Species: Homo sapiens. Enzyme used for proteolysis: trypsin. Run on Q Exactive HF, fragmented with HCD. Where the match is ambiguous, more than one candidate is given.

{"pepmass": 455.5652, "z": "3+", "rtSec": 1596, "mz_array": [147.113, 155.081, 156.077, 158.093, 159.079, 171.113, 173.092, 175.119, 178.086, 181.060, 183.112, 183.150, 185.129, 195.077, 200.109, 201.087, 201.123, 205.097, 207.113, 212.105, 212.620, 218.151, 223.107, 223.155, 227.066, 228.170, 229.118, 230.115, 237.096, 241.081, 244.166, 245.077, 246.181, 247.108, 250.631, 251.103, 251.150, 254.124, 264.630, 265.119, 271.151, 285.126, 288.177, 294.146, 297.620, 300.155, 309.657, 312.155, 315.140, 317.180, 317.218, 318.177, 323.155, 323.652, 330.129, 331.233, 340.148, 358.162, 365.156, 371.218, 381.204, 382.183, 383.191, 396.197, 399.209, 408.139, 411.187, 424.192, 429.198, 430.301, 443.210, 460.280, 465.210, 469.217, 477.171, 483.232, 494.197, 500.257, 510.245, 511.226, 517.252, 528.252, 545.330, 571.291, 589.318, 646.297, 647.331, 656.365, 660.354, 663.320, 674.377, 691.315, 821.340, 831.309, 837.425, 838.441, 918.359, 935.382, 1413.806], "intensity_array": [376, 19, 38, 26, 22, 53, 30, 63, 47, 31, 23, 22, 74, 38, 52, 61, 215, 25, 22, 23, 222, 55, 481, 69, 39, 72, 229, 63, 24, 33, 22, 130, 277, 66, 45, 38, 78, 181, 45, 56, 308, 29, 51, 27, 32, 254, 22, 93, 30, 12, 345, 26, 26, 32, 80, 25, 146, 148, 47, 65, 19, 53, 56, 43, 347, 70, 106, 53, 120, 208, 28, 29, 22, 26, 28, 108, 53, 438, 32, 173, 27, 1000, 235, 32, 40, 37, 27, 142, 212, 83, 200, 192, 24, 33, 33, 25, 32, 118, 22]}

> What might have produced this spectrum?
NRQEYEDIAVK
P(correct): 0.99
Lower-ranked matches: n/a

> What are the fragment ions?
[(147.11, "y1"), (246.18, "y2"), (317.22, "y3"), (430.30, "y4"), (545.33, "y5"), (674.38, "y6"), (271.15, "b2"), (399.21, "b3"), (200.11, "b3²⁺"), (528.25, "b4"), (264.63, "b4²⁺"), (691.32, "b5"), (935.38, "b7"), (228.17, "y2-H2O"), (656.37, "y6-H2O"), (254.12, "b2-NH3"), (382.18, "b3-NH3"), (510.25, "b4-H2O"), (511.23, "b4-NH3"), (918.36, "b7-NH3"), (371.22, "a3"), (500.26, "a4"), (663.32, "a5"), (171.11, "internal-AV"), (185.13, "internal-IA"), (201.12, "internal-DI-CO"), (227.07, "internal-ED-H2O"), (229.12, "internal-DI"), (245.08, "internal-ED"), (300.16, "internal-DIA"), (340.15, "internal-EDI-H2O"), (358.16, "internal-EDI"), (408.14, "internal-YED"), (429.20, "internal-EDIA")]

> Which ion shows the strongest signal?
The annotation at m/z 528.252 is b4, which stands for the first 4 residues (NRQE), charge 1+.

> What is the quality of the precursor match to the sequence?
m/z (calc) = 455.5650; error = +0.4 ppm.

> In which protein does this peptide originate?
UDP-N-acetylglucosamine--peptide N-acetylglucosaminyltransferase 110 kDa subunit (OGT, O15294), residues 972 to 982.